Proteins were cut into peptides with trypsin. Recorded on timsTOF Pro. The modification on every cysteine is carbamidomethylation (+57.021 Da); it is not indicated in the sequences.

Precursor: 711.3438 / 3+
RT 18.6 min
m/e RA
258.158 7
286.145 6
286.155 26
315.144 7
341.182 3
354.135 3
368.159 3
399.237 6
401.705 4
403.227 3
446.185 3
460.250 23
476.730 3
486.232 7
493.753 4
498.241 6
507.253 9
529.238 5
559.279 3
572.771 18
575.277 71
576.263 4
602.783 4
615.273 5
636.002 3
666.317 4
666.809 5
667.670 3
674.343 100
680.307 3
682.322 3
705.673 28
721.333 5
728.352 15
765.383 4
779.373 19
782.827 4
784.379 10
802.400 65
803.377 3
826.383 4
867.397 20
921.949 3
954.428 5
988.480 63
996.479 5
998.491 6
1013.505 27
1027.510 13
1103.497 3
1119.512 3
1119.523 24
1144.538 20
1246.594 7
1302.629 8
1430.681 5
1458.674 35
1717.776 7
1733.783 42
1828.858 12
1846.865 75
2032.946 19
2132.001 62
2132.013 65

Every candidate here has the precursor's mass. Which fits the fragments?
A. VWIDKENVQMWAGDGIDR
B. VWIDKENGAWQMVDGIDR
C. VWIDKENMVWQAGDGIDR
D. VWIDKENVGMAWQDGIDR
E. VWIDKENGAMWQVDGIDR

E
The matched b and y ions number 11 for A, 16 for B, 11 for C, 11 for D and 21 for E.

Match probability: 0.99
Peaks accounted for: 674.34 = y6, 1846.87 = y16, 575.28 = y5, 2132.01 = p, 802.40 = y7, 988.48 = y8, 1733.78 = y15, 1458.67 = b12, 705.67 = p-NH3+++, 1013.51 = b9, 286.16 = b2, 1119.52 = y9, 460.25 = y4, 867.40 = y15++, 1144.54 = b10, 779.37 = b13++, 2032.95 = y17, 572.77 = b10++, 1828.86 = y16-H2O, 507.25 = b9++, 486.23 = y8-NH3++, 258.16 = a2, 315.14 = internal WQ, 399.24 = b3, 996.48 = b9-NH3, 1430.68 = a12, 529.24 = internal WQVD, 721.33 = b12-NH3++, 401.71 = y7++, 446.19 = internal MWQ, 921.95 = b16++, 403.23 = y3